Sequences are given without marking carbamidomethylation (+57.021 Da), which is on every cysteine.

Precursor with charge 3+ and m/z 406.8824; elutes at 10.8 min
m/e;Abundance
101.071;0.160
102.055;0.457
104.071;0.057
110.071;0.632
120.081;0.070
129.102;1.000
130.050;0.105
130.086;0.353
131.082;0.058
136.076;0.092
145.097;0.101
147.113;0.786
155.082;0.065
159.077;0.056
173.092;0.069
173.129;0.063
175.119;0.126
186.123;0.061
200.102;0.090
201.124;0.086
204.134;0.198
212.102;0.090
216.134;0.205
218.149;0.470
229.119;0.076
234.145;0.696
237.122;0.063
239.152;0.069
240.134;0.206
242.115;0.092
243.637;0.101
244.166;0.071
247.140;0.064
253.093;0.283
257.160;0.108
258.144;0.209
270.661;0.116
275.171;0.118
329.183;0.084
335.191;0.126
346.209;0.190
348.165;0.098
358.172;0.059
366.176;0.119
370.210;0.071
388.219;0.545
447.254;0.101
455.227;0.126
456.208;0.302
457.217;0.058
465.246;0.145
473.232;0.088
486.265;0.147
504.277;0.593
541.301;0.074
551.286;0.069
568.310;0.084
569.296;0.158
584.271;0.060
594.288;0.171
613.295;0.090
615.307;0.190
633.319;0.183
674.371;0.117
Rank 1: QKTDLEGTAQK - very strong, 99%
Elemental formula: C50H87N15O20
Precursor mass error: +0.2 ppm
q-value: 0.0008
Observed mass: 1217.625 Da
Fragment matches:
m/z 101.071: a1
m/z 102.055: immonium E
m/z 129.102: y1-18
m/z 130.086: y1-17
m/z 147.113: y1
m/z 237.122: b4(2+)
m/z 239.152: b2-18
m/z 240.134: b2-17
m/z 243.637: y5-18(2+)
m/z 257.160: b2
m/z 258.144: y2-17
m/z 275.171: y2
m/z 329.183: y3-17
m/z 346.209: y3
m/z 358.172: int(GTAQ)
m/z 447.254: y4
m/z 455.227: b4-18
m/z 456.208: b4-17
m/z 473.232: b4
m/z 486.265: y5-18
m/z 504.277: y5
m/z 568.310: b5-18
m/z 569.296: b5-17
m/z 615.307: y6-18
m/z 633.319: y6
Likely co-fragmented peptide: HDLVEAK/2 at m/z 406.22, with y2 218.149, b2 253.093, b3 366.176, b4 465.246, b5 594.288, y6 674.371

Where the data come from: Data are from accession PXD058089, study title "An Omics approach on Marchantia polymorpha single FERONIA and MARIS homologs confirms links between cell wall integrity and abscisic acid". The biological material was derived from Marchantia polymorpha. Digestion was done with trypsin. Acquired on Q Exactive Plus with HCD.